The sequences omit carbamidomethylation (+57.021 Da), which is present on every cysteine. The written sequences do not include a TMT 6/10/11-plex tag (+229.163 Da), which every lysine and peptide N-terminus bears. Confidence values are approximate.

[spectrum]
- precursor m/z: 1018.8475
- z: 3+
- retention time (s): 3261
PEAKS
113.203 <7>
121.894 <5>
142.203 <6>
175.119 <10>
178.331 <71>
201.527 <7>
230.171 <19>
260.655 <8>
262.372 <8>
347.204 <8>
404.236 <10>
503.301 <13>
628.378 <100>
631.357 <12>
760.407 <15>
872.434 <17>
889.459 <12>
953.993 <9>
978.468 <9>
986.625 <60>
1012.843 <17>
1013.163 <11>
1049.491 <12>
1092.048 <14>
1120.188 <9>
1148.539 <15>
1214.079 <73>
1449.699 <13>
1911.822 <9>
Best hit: SSVQEECVSTISSSKDEDPLAATR (prob. 99%)
Elemental formula: C120[13C]8H214N32[15N]2O49S
Mass error: -0.7 ppm
Intensity explained: 66%
Backbone bonds with an ion: 12 of 23
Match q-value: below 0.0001
Fragment matches: y1 (175.119); intact tag (230.171); y3 (347.204); b2 (404.236); b3 (503.301); y6 (628.378); b4 (631.357); b5 (760.407); y8 (872.434); b6 (889.459); y16++ (953.993); prec-H2O+++ (1012.843); prec-NH3+++ (1013.163); b7 (1049.491); b16++ (1092.048); b8 (1148.539); b18++ (1214.079); b11 (1449.699)

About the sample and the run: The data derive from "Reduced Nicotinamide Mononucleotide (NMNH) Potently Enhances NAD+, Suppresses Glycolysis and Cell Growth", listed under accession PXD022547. Source species: Homo sapiens. Sample conditions: material: cultured cells. The sample was digested using trypsin. Instrument used: Orbitrap Fusion Lumos. Fragmentation used: HCD.